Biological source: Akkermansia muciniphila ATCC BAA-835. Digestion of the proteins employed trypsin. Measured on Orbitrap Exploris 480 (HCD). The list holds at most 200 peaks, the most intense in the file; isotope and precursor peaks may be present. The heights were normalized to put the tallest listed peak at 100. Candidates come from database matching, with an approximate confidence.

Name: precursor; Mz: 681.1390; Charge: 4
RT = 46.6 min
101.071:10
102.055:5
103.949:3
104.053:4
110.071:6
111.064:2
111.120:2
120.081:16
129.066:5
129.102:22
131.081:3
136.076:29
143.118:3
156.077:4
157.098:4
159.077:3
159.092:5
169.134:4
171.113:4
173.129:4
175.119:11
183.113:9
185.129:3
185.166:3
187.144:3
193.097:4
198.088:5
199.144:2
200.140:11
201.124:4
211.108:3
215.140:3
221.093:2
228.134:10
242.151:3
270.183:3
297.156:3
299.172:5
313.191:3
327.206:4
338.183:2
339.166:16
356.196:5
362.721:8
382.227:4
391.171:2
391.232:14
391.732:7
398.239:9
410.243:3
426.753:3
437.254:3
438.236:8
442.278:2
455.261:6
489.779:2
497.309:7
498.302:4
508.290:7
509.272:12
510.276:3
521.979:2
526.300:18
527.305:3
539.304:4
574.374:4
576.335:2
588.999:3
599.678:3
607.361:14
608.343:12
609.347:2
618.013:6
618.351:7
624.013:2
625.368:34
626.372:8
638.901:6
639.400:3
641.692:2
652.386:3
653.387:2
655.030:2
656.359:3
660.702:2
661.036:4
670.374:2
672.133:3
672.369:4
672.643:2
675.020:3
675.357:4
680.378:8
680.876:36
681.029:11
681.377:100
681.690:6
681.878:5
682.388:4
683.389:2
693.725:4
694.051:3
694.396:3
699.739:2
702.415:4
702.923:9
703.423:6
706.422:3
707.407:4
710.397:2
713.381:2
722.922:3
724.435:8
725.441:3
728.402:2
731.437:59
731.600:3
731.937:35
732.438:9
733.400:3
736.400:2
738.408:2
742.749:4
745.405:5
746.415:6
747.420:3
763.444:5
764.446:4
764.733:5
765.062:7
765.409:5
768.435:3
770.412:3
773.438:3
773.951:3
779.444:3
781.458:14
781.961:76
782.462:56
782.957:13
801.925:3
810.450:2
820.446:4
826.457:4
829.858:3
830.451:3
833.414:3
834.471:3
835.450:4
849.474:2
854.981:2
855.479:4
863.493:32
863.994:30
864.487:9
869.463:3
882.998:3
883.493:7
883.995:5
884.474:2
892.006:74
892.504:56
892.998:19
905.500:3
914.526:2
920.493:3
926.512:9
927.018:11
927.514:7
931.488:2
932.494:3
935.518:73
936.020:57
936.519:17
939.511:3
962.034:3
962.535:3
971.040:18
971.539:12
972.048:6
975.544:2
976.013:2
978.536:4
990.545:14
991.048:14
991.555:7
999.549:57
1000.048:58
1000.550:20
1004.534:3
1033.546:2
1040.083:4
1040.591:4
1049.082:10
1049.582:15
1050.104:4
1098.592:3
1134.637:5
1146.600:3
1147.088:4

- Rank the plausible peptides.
  QVQVAVVGASGYTGQELLRILLNHR
Match confidence: 99%
Next best: n/a

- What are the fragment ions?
  101.071 (a1), 102.055 (E immonium), 110.071 (H immonium), 129.066 (internal GA), 129.102 (internal VG-CO), 131.081 (internal AS-CO), 136.076 (Y immonium), 143.118 (internal VA-CO), 157.098 (internal VG), 159.077 (internal AS), 171.113 (internal VA), 175.119 (y1), 193.097 (internal GY-CO), 199.144 (internal VV), 200.140 (a2), 211.108 (b2-NH3), 221.093 (internal GY), 228.134 (b2), 270.183 (internal VAV), 299.172 (internal QVA), 327.206 (internal VQV), 338.183 (b3-H2O), 339.166 (b3-NH3), 356.196 (b3), 398.239 (internal VQVA), 437.254 (b4-H2O), 438.236 (b4-NH3), 455.261 (b4), 498.302 (a5), 508.290 (b5-H2O), 509.272 (b5-NH3), 510.276 (b5-NH3 13C), 526.300 (b5), 527.305 (b5 13C), 539.304 (y4), 574.374 (y9++), 607.361 (b6-H2O), 608.343 (b6-NH3), 609.347 (b6-NH3 13C), 624.013 (y16+++), 625.368 (b6), 626.372 (b6 13C), 638.901 (y10++), 639.400 (y10++ 13C), 652.386 (y5), 653.387 (y5 13C), 702.923 (y11++), 703.423 (y11++ 13C), 706.422 (b7-H2O), 707.407 (b7-NH3), 722.922 (y12-NH3++), 724.435 (b7), 725.441 (b7 13C), 731.437 (y12++), 731.937 (y12++ 13C), 732.438 (y12++ 13C2), 763.444 (b8-H2O), 764.446 (b8-H2O 13C), 781.458 (b8), 781.961 (y13++), 782.462 (y13++ 13C), 782.957 (y13++ 13C2), 854.981 (y14-NH3++), 855.479 (y14-NH3++ 13C), 863.493 (y14++), 863.994 (y14++ 13C), 864.487 (y14++ 13C2), 882.998 (y15-H2O++), 883.493 (y15-NH3++), 883.995 (y15-NH3++ 13C), 892.006 (y15++), 892.504 (y15++ 13C), 892.998 (y15++ 13C2), 926.512 (y16-H2O++), 927.018 (y16-H2O++ 13C), 927.514 (y16-H2O++ 13C2), 935.518 (y16++), 936.020 (y16++ 13C), 936.519 (y16++ 13C2), 962.034 (y17-H2O++), 962.535 (y17-H2O++ 13C), 971.040 (y17++), 971.539 (y17++ 13C), 972.048 (y17++ 13C2), 978.536 (b11-H2O), 990.545 (y18-H2O++), 991.048 (y18-H2O++ 13C), 991.555 (y18-H2O++ 13C2), 999.549 (y18++), 1000.048 (y18++ 13C), 1000.550 (y18++ 13C2), 1040.083 (y19-H2O++), 1040.591 (y19-H2O++ 13C), 1049.082 (y19++), 1049.582 (y19++ 13C)